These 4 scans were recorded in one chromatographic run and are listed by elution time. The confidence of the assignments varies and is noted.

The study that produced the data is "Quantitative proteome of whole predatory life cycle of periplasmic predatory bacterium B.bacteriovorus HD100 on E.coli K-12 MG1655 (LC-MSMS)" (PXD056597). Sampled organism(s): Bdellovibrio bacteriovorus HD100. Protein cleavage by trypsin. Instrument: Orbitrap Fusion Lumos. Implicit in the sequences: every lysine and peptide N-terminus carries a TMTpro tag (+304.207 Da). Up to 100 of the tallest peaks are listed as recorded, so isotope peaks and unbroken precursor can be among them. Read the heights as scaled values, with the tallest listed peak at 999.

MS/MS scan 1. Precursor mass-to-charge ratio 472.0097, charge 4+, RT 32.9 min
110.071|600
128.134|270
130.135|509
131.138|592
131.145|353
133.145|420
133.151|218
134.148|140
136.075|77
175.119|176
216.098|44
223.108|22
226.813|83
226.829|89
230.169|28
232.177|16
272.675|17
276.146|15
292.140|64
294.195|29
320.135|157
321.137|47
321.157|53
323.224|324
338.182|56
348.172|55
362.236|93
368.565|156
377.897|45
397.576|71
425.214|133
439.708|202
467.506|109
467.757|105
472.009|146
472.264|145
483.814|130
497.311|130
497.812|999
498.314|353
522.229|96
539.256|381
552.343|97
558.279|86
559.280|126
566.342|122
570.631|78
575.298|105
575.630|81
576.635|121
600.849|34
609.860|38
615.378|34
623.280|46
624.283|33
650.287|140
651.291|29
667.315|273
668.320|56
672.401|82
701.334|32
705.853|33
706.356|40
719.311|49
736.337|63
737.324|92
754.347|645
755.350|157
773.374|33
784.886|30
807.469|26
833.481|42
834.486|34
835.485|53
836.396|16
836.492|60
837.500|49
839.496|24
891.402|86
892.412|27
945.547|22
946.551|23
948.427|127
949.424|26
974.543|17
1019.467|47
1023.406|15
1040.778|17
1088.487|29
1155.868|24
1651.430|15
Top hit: unidentified
Precursor neutral mass: 1884.010 Da

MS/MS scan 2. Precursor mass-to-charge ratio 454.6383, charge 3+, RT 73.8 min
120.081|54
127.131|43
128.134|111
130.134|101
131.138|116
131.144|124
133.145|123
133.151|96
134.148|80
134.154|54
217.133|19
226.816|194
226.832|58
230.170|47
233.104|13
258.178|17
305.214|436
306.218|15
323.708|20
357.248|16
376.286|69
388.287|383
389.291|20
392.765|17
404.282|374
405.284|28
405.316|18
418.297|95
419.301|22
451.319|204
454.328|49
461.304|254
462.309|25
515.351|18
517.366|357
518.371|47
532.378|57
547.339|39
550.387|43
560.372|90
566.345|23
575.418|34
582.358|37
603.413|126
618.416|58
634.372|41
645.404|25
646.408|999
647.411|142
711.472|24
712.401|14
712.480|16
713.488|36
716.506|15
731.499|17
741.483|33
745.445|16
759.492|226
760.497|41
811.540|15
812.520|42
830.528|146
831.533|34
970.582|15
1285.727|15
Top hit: LPSIPVK
Probability: 0.20
Could also be: LPSLPVK, probability 0.20
The sequence fits with Ile and with Leu.
Precursor neutral mass: 1360.893 Da
Peak identities for the leading candidate:
tag ion: 305.214
y1: 451.319
y5-NH3: 830.528
tag reporter: 131.144
tag reporter: 133.145
tag reporter: 131.138
tag reporter: 128.134
tag reporter: 130.134
tag reporter: 133.151
b1: 418.297
tag reporter: 134.148
y2-H2O: 532.378
tag reporter: 134.154
tag reporter: 127.131
y2: 550.387
b5: 812.520
y5-NH3 13C: 831.533
b1 13C: 419.301
b2: 515.351
tag ion 13C: 306.218

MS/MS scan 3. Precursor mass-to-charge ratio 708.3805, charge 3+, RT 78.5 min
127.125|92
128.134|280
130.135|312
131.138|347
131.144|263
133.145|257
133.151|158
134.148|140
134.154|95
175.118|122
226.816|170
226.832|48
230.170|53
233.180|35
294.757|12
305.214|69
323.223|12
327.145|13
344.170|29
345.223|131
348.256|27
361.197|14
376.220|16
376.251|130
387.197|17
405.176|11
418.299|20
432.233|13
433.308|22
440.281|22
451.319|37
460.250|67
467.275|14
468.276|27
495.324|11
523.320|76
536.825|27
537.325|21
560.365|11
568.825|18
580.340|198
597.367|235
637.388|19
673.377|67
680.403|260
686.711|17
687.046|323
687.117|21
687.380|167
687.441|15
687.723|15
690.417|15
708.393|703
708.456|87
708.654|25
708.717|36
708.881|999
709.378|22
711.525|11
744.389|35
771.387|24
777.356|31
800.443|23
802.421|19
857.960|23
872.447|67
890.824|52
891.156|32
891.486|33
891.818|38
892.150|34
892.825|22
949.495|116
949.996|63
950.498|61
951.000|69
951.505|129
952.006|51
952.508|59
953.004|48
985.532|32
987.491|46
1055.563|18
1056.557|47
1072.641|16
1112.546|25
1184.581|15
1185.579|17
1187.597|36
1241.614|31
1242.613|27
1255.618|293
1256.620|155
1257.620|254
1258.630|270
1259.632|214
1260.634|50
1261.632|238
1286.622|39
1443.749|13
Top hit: unassigned
Precursor neutral mass: 2122.120 Da
Seems to contain ions of: YFEQLAWR (2+), giving y1 175.118, y2 361.197, y3 432.233, y5 673.377, b3 744.389, y6 802.421, b4 872.447, y7 949.495, b5 985.532

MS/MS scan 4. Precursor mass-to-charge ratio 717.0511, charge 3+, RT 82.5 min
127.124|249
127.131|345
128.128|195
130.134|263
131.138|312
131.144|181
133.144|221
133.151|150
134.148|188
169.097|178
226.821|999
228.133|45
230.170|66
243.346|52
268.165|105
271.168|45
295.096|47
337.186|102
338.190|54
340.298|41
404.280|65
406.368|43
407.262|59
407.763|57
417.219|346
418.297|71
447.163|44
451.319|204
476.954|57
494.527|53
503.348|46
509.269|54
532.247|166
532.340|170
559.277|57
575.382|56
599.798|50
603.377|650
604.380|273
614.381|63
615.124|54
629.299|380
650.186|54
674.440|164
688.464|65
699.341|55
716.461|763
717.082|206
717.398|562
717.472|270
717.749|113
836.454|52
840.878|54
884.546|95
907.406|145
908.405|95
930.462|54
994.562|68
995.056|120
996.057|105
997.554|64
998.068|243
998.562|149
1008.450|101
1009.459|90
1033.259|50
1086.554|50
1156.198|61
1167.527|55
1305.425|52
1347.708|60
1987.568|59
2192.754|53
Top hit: no confident match
Precursor neutral mass: 2148.131 Da